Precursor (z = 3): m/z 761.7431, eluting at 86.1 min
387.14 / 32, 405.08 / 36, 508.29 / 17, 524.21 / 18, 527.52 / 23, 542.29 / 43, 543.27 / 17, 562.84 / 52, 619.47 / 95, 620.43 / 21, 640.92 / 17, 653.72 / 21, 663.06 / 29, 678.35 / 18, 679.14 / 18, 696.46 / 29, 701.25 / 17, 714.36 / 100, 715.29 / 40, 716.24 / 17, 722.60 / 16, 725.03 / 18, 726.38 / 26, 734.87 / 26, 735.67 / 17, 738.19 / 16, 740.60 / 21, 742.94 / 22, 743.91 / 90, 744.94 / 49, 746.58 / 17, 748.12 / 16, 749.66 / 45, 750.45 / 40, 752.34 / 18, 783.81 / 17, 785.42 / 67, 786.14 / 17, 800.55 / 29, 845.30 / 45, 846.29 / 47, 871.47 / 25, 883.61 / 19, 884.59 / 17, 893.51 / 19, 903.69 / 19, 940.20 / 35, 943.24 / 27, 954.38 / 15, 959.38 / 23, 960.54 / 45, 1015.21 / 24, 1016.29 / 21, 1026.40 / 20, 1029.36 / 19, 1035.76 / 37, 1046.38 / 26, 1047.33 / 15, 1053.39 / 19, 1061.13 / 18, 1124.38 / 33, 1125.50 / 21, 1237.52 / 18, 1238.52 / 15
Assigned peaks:
- y3 +EEK, 405.08
- y6 +PVI, 714.36
- y7 +M, 845.30
- y8 +N, 959.38
- y9 +S, 1046.38
- y16++, 871.47
- b5, 542.29
- b7 +PS, 726.38
- b9 +DL, 954.38
- b10 +V, 1053.39
- b10++, 527.52
- b11 +A, 1124.38
- b11++, 562.84
- b12 +L, 1237.52
- b12++, 619.47
- b13++ +S, 663.06
- b15++ +NM, 785.42
- b17++ +PV, 883.61
- b18++ +I, 940.20
- y9-NH3, 1029.36
- b5 M+1, 543.27
- y6 M+1, 715.29
- y9 M+1, 1047.33
- b11 M+1, 1125.50
- b12 M+1, 1238.52
Peptide: ITLDVPSDLVALSNMPVIEEK
Match probability: 99%
Molecular formula: C101H171N23O34S
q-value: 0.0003
Order taken from the database: I1-V5, P6-S7, D8-L9, P16-V17, E19-K21

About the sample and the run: Protease used: trypsin. How were the ions fragmented? By CID. Fragments were measured at unit resolution, so match them within 0.5 m/z.